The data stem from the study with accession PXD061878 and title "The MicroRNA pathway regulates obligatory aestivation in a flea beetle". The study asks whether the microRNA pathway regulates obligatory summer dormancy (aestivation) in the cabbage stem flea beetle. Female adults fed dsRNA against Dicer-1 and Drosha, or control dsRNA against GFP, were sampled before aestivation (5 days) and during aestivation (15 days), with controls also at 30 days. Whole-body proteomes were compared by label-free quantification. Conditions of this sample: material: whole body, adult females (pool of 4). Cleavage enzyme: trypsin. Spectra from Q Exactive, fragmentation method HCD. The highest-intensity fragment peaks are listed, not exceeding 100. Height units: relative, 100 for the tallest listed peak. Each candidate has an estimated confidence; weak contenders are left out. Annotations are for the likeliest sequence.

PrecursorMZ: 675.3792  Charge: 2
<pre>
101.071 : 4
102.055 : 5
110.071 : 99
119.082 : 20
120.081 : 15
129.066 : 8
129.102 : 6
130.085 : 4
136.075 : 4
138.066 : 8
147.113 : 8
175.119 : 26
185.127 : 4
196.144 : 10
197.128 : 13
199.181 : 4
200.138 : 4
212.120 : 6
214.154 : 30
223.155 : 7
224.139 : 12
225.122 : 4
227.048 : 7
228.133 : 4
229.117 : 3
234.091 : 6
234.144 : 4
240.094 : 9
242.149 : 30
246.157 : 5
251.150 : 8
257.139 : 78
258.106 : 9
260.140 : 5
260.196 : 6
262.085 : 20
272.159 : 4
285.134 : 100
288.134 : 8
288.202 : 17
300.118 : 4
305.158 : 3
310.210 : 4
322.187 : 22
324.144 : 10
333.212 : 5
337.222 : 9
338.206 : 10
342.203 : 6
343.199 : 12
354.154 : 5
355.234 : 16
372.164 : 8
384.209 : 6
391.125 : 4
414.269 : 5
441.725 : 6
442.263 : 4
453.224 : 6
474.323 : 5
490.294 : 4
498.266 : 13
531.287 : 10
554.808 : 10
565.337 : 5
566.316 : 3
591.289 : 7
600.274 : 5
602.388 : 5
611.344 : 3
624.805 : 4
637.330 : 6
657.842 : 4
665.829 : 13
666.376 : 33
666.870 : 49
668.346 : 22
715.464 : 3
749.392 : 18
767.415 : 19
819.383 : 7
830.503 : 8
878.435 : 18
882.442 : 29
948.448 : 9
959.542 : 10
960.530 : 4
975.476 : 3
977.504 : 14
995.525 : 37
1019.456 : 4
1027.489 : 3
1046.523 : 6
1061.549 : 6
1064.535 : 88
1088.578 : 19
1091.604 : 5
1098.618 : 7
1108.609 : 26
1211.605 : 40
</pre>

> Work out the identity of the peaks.
ion	m/z
y1	175.119
y2	288.202
y4	531.287
y5	668.346
y6	767.415
y6^2+	384.209
y7	882.442
y7^2+	441.725
y8	995.525
y8^2+	498.266
y9	1108.609
y9^2+	554.808
y10^2+	611.344
b2	242.149
b3	355.234
b2-H2O	224.139
b2-NH3	225.122
b3-H2O	337.222
b3-NH3	338.206
b5-H2O	565.337
b5-NH3	566.316
a1	101.071
a2	214.154
precursor-H2O^2+	666.376
precursor-NH3^2+	666.870
int(LD)	229.117
int(ILD)	342.203
immonium E	102.055
immonium H	110.071

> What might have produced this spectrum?
QLILDVHNELR
Estimated probability: 99%
Could also be: none close

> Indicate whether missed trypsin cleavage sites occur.
Zero.